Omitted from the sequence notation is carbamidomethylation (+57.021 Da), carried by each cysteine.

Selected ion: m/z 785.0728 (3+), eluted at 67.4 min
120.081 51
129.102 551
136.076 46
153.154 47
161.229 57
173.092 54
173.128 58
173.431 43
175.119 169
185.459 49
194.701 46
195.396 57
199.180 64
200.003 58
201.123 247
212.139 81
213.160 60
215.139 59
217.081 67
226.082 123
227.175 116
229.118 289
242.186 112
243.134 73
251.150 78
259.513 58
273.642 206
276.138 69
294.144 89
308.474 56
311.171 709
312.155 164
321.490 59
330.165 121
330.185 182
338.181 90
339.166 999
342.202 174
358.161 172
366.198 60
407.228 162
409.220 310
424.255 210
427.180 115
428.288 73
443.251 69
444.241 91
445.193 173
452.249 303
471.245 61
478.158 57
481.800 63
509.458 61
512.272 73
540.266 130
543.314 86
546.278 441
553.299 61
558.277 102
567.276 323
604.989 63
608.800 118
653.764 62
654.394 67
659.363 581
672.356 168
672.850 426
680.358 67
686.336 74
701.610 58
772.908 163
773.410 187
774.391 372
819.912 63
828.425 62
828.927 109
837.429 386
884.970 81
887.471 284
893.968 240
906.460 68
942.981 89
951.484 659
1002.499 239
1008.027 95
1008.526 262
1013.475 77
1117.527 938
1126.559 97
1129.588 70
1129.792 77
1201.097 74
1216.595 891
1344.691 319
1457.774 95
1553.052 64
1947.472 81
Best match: (pyro)-QNLLDIESLKVDDLDIHAYR (99%)
Theoretical neutral mass: 2352.1961 Da
Mass error: +0.2 ppm
Backbone bonds with an ion: 18 of 19
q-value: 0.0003
Protein's organism: Escherichia coli
Neutral mass: 2352.197 Da
Fragment annotation:
175.12,y1
338.18,y2
409.22,y3
546.28,y4
273.64,y4²⁺
659.36,y5
330.19,y5²⁺
774.39,y6
887.47,y7
444.24,y7²⁺
1002.50,y8
1117.53,y9
1216.60,y10
608.80,y10²⁺
1344.69,y11
672.85,y11²⁺
1457.77,y12
772.91,y13²⁺
837.43,y14²⁺
893.97,y15²⁺
951.48,y16²⁺
1008.03,y17²⁺
672.36,y17³⁺
226.08,b2
339.17,b3
452.25,b4
567.28,b5
680.36,b6
1008.53,b18²⁺
828.43,y14-H2O²⁺
884.97,y15-H2O²⁺
311.17,a3
424.26,a4
173.13,internal SL-CO
199.18,internal LL-CO
201.12,internal SL
215.14,internal IE-CO
217.08,internal ES
227.18,internal LL
229.12,internal LD
242.19,internal LK
243.13,internal IE
251.15,internal IH
312.16,internal IES-H2O
330.17,internal IES
342.20,internal LLD
358.16,internal DIE
428.29,internal SLKV
443.25,internal IESL
445.19,internal DIES
471.25,internal LDIE
136.08,immonium Y
773.41,y13²⁺ M+1
828.93,y14-H2O²⁺ M+1

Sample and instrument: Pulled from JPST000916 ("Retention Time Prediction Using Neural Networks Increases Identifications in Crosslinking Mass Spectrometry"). Species sampled: Escherichia coli. Sample conditions: material: Fanconi anaemia monoubiquitin ligase complex; extract: SCX fractionation; fraction: SCX 25 to 28. The proteins had been digested by trypsin. Data were collected on Q Exactive.